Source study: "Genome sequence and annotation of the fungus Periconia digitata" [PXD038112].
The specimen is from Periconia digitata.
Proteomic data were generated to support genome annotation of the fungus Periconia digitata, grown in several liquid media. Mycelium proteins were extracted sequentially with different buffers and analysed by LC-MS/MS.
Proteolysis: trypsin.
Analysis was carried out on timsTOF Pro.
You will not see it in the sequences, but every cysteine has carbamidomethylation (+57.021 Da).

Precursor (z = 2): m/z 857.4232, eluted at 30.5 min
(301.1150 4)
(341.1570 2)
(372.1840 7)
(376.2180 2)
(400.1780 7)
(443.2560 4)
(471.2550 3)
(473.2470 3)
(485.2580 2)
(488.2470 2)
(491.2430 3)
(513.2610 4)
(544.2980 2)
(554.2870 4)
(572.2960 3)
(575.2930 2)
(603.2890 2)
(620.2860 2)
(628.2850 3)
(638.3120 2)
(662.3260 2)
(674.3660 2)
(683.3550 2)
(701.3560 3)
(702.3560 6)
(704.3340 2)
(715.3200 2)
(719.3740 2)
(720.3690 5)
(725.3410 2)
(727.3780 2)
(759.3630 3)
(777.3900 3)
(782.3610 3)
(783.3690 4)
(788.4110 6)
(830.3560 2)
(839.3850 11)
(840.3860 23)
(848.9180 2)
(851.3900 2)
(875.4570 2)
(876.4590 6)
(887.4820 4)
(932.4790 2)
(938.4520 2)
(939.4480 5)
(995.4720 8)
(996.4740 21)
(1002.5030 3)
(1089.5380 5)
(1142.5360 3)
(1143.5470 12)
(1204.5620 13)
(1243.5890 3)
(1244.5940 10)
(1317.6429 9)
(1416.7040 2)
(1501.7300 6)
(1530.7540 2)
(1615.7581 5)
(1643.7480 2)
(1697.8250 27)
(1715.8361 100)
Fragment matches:
ion	m/z
y3 +TQK	376.2180
y4 +D	491.2430
y5 +F	638.3120
y6 +S	725.3410
y7 +G	782.3610
y8 +G	839.3850
y9 +V	938.4520
y10 +G	995.4720
y11 +F	1142.5360
y12 +T	1243.5890
b5	471.2550
b6 +T	572.2960
b7 +F	719.3740
b9 +GV	875.4570
b10 +G	932.4790
b6-H2O	554.2870
b7-H2O	701.3560
b8-NH3	759.3630
a5	443.2560
Hits: {"VNSGLTFGVGGSFDTQK": "99%"}
Calculated monoisotopic mass: 1712.8370 Da
Precursor error: -3.0 ppm
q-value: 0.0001
Protein: Mitochondrial outer membrane protein porin (PDIGIT_LOCUS11759, A0A9W4XNQ1)
Residues: 267-283
Residues the ladder does not order: V1-L5, T15-K17